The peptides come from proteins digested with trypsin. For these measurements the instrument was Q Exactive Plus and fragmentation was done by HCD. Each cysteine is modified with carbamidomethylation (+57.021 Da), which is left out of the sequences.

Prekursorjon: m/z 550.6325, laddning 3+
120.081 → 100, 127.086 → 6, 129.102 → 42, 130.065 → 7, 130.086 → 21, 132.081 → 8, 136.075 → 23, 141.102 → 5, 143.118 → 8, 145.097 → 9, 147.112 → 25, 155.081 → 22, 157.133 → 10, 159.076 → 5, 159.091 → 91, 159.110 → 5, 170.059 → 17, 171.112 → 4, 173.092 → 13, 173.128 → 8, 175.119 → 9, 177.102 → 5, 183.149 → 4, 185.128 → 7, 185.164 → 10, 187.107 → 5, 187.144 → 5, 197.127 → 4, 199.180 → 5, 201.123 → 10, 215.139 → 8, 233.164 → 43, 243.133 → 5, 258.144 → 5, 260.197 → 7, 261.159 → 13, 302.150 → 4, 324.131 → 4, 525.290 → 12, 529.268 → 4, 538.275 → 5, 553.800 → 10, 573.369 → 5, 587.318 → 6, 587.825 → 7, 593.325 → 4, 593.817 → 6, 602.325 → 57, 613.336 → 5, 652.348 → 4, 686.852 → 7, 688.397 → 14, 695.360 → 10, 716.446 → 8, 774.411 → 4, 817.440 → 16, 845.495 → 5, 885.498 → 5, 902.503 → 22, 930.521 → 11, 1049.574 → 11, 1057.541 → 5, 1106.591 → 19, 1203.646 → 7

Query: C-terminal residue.
It is lysine (K).

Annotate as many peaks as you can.
147.112 -> y1+ +K; 260.197 -> y2+ +L; 716.446 -> y6+; 902.503 -> y8+ +GE; 1049.574 -> y9+ +F; 525.290 -> y9++; 1106.591 -> y10+ +G; 553.800 -> y10++; 1203.646 -> y11+ +P; 602.325 -> y11++; 695.360 -> y12++ +W; 261.159 -> b2+ +FL; 129.102 -> y1-H2O+; 130.086 -> y1-NH3+; 593.325 -> y11-H2O++; 593.817 -> y11-NH3++; 233.164 -> a2+; 127.086 -> internal PG-CO; 155.081 -> internal PG; 302.150 -> internal PGF; 120.081 -> F immonium; 159.091 -> W immonium

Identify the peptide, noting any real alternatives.
FLWPGFGENSRVLK - firm

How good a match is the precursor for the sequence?
Error +1.9 ppm vs. calculated m/z 550.6315.

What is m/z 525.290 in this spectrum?
The annotation at m/z 525.290 is y9++, which stands for the last 9 residues (FGENSRVLK), charge 2+.

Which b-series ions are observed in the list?
b2.

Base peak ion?
What appears at m/z 120.081 is F immonium, namely the immonium ion of phenylalanine.